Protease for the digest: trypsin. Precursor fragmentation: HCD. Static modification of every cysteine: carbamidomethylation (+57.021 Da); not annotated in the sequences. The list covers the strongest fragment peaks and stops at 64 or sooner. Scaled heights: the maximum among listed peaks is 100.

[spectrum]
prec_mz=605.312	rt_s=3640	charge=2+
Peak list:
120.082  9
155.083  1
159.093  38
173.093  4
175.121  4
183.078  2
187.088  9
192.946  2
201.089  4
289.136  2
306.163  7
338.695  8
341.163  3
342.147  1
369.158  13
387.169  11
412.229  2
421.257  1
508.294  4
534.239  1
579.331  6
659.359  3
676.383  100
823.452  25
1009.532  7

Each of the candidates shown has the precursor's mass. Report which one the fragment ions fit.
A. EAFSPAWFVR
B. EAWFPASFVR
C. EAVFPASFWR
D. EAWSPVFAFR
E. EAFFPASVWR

B, sequence EAWFPASFVR.

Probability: 99%
What each peak is: y6 at 676.383, Imm-W at 159.093, y7 at 823.452, b3-H2O at 369.158, b3 at 387.169, Imm-F at 120.082, y6^2 at 338.695, y8 at 1009.532, y5 at 579.331, y4 at 508.294, b2 at 201.089, y1 at 175.121, a2 at 173.093, y6-NH3 at 659.359, y7^2 at 412.229, b2-H2O at 183.078, b4 at 534.239, y3 at 421.257